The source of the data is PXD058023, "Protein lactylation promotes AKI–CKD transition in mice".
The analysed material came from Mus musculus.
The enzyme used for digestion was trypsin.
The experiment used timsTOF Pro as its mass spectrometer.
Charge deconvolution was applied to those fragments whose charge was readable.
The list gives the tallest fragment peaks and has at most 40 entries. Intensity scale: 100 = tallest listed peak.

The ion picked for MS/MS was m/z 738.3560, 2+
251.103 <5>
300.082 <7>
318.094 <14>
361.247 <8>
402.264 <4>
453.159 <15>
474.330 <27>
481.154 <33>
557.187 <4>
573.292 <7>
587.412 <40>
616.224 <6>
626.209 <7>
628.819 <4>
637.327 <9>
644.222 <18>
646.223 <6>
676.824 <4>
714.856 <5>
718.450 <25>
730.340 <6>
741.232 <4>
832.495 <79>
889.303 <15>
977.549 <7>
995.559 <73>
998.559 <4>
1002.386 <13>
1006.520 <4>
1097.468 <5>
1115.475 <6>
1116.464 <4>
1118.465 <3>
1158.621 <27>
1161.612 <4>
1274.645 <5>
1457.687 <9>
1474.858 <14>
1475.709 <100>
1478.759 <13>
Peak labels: 300.082 b3-H2O; 318.094 b3; 361.247 y2; 453.159 a4; 474.330 y3; 481.154 b4; 587.412 y4; 616.224 a5; 626.209 b5-H2O; 628.819 y9-NH3^2; 637.327 y9^2; 644.222 b5; 718.450 y5; 741.232 b6-NH3; 832.495 y6; 889.303 b7; 995.559 y7; 1002.386 b8; 1097.468 b9-H2O; 1115.475 b9; 1158.621 y8; 1475.709 prec
Rank 1: DSDYYNMLLK[hydroxyisobutyryl]K
Confidence: 0.85
Competing matches: anything else 0.15
Molecular formula: C66H102N14O22S | Precursor error: -2.7 ppm | Matched intensity: 83% | Backbone bonds with an ion: 8 of 10 | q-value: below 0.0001 | Species: Mus musculus | Neutral mass: 1474.697 Da | Order taken from the database: D1-S2, K10-K11